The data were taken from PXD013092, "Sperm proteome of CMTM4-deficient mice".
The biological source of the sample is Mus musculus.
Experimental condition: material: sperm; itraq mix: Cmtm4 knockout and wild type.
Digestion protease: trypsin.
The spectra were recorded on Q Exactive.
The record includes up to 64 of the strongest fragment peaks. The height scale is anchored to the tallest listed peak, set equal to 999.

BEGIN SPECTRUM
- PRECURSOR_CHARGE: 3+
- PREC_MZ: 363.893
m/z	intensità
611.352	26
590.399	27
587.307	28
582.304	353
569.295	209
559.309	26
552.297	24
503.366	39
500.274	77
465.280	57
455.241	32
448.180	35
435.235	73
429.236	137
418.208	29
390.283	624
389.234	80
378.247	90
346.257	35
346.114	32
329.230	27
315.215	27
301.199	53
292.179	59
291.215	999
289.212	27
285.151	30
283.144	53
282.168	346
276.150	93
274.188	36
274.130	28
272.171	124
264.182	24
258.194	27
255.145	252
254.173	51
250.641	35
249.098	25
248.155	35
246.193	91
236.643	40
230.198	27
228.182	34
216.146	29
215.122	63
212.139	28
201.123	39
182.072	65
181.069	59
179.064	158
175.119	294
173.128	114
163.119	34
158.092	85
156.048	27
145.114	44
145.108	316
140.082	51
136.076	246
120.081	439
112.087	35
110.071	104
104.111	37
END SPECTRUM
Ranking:
- [iTRAQ4plex]-HFASIVK[iTRAQ4plex], very strong, 99%
Mods: an iTRAQ 4-plex tag on the N-terminus and an iTRAQ 4-plex tag on K7
Formula: C46[13C]6H84N12[15N]2O11
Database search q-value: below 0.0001
Protein match: 1700080O16Rik protein (Magea14, Q9D9G4)
Position in protein: 257-263
Order not shown by the fragments: none
What each peak is: 291.215 -> y1+ | 390.283 -> y2+ | 503.366 -> y3+ | 590.399 -> y4+ | 282.168 -> b1+ | 429.236 -> b2+ | 215.122 -> b2++ | 500.274 -> b3+ | 250.641 -> b3++ | 587.307 -> b4+ | 274.188 -> y1-NH3+ | 569.295 -> b4-H2O+ | 285.151 -> b4-H2O++ | 254.173 -> a1+ | 559.309 -> a4+ | 173.128 -> SI-CO internal | 201.123 -> SI internal | 110.071 -> imm(H) | 120.081 -> imm(F) | 145.108 -> tag ion